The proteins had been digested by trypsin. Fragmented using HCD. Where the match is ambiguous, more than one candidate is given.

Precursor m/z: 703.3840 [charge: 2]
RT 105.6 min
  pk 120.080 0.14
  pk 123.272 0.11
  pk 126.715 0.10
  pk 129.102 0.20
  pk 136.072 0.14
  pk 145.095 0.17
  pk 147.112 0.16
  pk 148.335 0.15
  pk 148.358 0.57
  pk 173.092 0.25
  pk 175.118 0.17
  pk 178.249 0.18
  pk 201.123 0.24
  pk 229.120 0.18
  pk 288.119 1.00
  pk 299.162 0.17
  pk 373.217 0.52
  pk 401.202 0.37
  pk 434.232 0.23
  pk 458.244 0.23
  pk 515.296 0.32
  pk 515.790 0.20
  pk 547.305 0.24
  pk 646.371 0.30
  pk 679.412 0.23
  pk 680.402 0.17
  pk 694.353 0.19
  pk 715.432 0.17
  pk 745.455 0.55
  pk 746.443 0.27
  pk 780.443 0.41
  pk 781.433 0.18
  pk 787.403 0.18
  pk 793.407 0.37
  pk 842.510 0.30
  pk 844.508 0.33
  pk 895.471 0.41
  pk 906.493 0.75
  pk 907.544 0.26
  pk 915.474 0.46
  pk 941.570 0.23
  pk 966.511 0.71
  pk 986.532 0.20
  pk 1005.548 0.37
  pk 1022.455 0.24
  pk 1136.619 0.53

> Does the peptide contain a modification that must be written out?
Yes. Modification list: oxidation on M7.

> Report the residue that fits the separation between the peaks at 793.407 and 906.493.
Between the peaks lies a gap of 113.086, matching leucine or isoleucine (L/I), for which the residue mass is 113.084.

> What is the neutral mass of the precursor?
(m/z − 1.00728) × 2 = 1404.753 Da.

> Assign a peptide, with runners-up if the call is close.
TADLVLM[Oxidation]VLDATK 99%

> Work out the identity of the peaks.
[(129.102, "y1-H2O"), (145.095, "a2"), (147.112, "y1"), (173.092, "b2"), (288.119, "b3"), (401.202, "b4"), (434.232, "y4"), (547.305, "y5"), (646.371, "y6"), (793.407, "y7"), (906.493, "y8"), (1005.548, "y9")]

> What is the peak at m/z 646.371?
m/z 646.371 is due to y6, that is, the last 6 residues (VLDATK), charge 1+.

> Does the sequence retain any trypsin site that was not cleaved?
No site was missed.

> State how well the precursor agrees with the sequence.
The calculated value is m/z 703.3840, and the resulting error is 0.0 ppm.

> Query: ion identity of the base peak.
The peak at m/z 288.119 is b3: the first 3 residues (TAD), charge 1+.